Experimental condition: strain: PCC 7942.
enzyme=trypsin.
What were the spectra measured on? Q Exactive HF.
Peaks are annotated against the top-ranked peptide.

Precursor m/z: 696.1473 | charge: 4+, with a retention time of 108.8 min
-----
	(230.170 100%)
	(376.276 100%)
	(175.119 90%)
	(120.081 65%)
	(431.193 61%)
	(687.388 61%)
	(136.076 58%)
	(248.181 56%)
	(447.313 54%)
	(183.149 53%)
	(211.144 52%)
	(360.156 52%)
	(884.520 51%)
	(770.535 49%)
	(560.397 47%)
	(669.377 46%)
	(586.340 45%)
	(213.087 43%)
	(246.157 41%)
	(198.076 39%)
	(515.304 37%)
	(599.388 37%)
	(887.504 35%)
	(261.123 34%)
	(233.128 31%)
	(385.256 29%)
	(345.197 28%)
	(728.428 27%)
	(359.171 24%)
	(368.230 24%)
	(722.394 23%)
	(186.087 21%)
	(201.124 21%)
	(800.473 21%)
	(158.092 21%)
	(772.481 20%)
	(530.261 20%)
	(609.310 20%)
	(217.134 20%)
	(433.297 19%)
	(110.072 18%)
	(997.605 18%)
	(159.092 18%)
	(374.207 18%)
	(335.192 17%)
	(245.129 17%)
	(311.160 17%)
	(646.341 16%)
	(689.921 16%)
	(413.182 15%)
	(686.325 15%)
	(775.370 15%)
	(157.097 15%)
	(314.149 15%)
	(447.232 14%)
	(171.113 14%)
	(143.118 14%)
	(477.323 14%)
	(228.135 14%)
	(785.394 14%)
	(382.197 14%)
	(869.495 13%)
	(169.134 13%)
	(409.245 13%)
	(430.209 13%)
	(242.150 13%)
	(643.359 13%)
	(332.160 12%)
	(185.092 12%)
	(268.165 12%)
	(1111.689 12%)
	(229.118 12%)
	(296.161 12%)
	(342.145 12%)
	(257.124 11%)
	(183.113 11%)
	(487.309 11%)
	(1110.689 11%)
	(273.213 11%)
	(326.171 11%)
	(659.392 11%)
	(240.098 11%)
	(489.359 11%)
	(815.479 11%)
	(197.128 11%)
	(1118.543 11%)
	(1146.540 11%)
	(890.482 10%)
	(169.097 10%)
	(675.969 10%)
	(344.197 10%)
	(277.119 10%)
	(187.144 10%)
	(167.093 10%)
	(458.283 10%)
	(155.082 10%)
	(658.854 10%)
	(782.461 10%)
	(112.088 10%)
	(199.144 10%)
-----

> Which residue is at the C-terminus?
Arginine, symbol R.

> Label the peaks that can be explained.
- y1, 175.119
- y3, 385.256
- y5, 599.388
- y6, 728.428
- y8, 884.520
- y9, 997.605
- y10, 1110.689
- b1, 345.197
- b2, 458.283
- b3, 515.304
- b4, 586.340
- b5, 687.388
- b6, 800.473
- b7, 887.504
- y1-NH3, 158.092
- y3-NH3, 368.230
- b5-H2O, 669.377
- b6-H2O, 782.461
- b7-H2O, 869.495
- a3, 487.309
- a5, 659.392
- a6, 772.481
- int. IGA, 242.150
- int. SPF-H2O, 314.149
- int. SPF, 332.160
- int. PFN, 359.171
- int. PFNA, 430.209
- int. PFNAQQ, 686.325
- imm R-NH3, 112.088
- imm F, 120.081
- tag ion, 230.170
- y10 M+1, 1111.689

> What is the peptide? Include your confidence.
(+229.16)-DIGATLSPFNAQQVLLGVETLPLR
Certainty: 99%

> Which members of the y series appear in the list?
y1, y3, y5, y6, y8, y9 and y10.

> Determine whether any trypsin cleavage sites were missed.
Count: 0.

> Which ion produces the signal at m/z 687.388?
m/z 687.388: b5, the first 5 residues (DIGAT), charge 1+.